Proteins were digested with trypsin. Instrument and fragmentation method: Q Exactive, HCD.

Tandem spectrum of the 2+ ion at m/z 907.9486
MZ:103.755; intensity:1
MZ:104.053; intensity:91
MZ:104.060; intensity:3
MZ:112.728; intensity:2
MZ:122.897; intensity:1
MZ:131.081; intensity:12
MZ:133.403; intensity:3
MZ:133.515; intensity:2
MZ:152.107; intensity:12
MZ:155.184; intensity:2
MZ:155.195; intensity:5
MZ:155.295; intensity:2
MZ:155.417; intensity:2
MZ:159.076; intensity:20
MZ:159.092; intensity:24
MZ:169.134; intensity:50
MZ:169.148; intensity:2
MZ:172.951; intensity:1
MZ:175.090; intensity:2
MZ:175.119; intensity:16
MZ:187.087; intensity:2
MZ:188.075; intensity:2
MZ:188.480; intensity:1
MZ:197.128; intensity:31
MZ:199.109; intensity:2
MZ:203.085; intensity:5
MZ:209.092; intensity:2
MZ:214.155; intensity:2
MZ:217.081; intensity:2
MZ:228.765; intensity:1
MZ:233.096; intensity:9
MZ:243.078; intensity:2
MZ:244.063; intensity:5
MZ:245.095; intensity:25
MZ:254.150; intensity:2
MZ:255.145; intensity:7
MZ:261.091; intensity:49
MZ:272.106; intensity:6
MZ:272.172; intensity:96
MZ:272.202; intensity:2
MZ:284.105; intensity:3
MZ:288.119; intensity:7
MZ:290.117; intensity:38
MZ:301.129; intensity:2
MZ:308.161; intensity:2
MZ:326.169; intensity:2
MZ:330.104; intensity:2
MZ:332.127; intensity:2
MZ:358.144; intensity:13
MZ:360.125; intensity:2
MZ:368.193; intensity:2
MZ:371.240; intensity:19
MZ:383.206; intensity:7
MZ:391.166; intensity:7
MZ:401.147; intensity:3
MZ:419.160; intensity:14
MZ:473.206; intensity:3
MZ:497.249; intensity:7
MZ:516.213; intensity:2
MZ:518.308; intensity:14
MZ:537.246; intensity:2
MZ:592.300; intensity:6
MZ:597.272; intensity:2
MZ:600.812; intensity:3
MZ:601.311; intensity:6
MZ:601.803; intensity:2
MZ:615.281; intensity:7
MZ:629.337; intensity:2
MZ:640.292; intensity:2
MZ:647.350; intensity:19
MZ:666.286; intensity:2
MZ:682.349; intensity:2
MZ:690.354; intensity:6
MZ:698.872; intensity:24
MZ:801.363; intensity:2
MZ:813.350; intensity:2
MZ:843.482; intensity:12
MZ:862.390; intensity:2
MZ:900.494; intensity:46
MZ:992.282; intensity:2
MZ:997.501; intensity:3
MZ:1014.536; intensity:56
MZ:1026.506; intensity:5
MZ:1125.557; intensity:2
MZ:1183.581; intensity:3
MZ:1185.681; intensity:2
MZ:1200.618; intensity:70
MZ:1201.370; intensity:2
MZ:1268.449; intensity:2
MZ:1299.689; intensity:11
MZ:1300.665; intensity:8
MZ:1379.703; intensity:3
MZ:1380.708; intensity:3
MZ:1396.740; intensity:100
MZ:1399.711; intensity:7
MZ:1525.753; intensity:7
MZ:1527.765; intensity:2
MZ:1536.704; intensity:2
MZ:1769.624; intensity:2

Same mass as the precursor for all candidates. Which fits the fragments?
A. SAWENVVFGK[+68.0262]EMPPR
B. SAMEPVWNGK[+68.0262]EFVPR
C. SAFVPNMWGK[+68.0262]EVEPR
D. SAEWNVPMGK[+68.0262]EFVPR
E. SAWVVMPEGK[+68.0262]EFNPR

Answer: B, SAMEPVWNGK[+68.0262]EFVPR. Matches (b and y ions) = 3 for A, 18 for B, 4 for C, 10 for D and 3 for E.

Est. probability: 99%
Peaks accounted for: y1 +R = 175.12, y2 +P = 272.17, y3 +V = 371.24, y4 +F = 518.31, y5 +E = 647.35, y7 +GK[+68.0262] = 900.49, y8 +N = 1014.54, y9 +W = 1200.62, y9++ = 600.81, y10 +V = 1299.69, y11 +P = 1396.74, y11++ = 698.87, b2 +SA = 159.08, b3 +M = 290.12, b4 +E = 419.16, b5 +P = 516.21, b6 +V = 615.28, b7 +W = 801.36, y2-NH3 = 255.15, y5-H2O = 629.34, y8-NH3 = 997.50, y9-NH3 = 1183.58, y9-NH3++ = 592.30, y11-NH3 = 1379.70, y11-NH3++ = 690.35, b3-H2O = 272.11, b4-H2O = 401.15, b6-H2O = 597.27, b11-H2O++ = 640.29, a2 = 131.08, a4 = 391.17, int(PV-CO) = 169.13, int(AM-CO) = 175.09, int(PV) = 197.13, int(AM) = 203.09, int(ME-CO) = 233.10, int(ME-H2O) = 243.08, int(GK[+68.0262]) = 254.15, int(ME) = 261.09, int(WN) = 301.13, int(K[+68.0262]E-H2O) = 308.16, int(K[+68.0262]E) = 326.17, int(AME) = 332.13, int(MEP) = 358.14, int(NGK[+68.0262]) = 368.19, int(PVW) = 383.21, int(PVWN) = 497.25, immonium M = 104.05, immonium W = 159.09, y11-NH3 isotope = 1380.71